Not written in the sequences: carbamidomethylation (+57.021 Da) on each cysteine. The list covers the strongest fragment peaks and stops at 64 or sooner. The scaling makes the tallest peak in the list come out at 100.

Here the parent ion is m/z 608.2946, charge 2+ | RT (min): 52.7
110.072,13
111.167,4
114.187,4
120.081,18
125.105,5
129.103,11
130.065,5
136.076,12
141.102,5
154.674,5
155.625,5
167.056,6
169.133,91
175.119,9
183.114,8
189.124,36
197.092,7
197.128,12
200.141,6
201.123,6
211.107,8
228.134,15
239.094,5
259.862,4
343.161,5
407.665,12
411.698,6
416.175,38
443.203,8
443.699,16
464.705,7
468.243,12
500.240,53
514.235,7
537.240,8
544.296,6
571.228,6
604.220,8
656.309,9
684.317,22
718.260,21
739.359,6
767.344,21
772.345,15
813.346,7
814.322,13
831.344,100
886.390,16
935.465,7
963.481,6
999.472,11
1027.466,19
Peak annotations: y2 at 189.124; b2 at 228.134; b3 at 343.161; b5 at 537.240; b6 at 684.317; b7 at 831.344; b7(2+) at 416.175; b8(2+) at 464.705; b9 at 1027.466; b9(2+) at 514.235; b2-NH3 at 211.107; b7-CH4SO at 767.344; b7-H2O at 813.346; b7-NH3 at 814.322; b7-NH3(2+) at 407.665; a2 at 200.141; a9 at 999.472; int(PV-CO) at 169.133; int(PV) at 197.128; H immonium at 110.072; F immonium at 120.081
Best hit: LNDGHFM(+15.99)PVLG - 99%
Mods: oxidation on M7; Elemental formula: C54H82N14O16S; Calculated mass: 1214.5754 Da; Share of listed intensity explained: 62%; Cleavages seen: 7 of 10; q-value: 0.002; Observed mass: 1214.575 Da

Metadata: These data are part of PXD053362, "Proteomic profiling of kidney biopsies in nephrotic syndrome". Sample from Homo sapiens. Sample details: material: laser-microdissected kidney biopsy tissue (FFPE); clinical group: idiopathic nephrotic syndrome. Digest: trypsin. The mass spectrometer used was Orbitrap Exploris 480, with HCD as the fragmentation method.